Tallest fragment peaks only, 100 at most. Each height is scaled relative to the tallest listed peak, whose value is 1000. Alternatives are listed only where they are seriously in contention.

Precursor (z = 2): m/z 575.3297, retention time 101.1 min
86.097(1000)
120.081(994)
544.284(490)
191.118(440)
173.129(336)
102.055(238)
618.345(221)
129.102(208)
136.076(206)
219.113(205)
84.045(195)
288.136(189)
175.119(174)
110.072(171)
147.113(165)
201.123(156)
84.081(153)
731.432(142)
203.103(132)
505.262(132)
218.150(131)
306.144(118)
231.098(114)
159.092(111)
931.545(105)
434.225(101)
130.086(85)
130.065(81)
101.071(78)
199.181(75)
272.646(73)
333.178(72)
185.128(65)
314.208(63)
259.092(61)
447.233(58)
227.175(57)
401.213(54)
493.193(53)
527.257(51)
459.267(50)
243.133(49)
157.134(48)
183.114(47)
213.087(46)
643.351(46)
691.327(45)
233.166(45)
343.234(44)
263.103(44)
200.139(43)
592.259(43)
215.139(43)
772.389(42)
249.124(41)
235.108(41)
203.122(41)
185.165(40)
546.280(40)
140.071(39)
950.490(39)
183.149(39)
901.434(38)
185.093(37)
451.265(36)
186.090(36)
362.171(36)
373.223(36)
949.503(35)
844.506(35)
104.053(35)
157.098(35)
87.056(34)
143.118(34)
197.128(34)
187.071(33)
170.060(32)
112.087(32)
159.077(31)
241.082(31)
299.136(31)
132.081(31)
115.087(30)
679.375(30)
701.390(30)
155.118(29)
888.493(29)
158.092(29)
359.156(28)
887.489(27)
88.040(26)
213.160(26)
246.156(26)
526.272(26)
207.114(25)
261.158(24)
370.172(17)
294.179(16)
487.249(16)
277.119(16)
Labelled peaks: 147.11 [y1], 218.15 [y2], 333.18 [y3], 434.23 [y4], 505.26 [y5], 618.35 [y6], 731.43 [y7], 931.55 [y9], 219.11 [b2], 306.14 [b3], 129.10 [y1-H2O], 130.09 [y1-NH3], 200.14 [y2-H2O], 201.12 [y2-NH3], 487.25 [y5-H2O], 288.14 [b3-H2O], 191.12 [a2], 157.13 [internal LA-CO], 159.08 [internal DA-CO], 185.13 [internal LA], 187.07 [internal DA], 199.18 [internal LI-CO], 207.11 [internal FS-CO], 227.18 [internal LI], 235.11 [internal FS], 314.21 [internal SLI], 359.16 [internal ATDA], 84.08 [K-NH3 immonium], 86.10 [L/I immonium], 88.04 [D immonium], 120.08 [F immonium]
Best candidate: AFSLILATDAK
How sure: very strong
Mods: none
Chemical formula: C53H88N12O16
Calculated mass: 1148.6441 Da
Precursor error: +0.6 ppm
Explained intensity: 54%
Observed mass: 1148.645 Da
Stretches of unproven order: A1-F2

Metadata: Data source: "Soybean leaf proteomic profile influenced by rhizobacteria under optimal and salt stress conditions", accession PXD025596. The sample was obtained from Glycine max. Recorded for this sample: material: leaf; setting: growth chamber, vermiculite; time: 28 days after planting. Digestion protease: trypsin. Recorded on Q Exactive HF.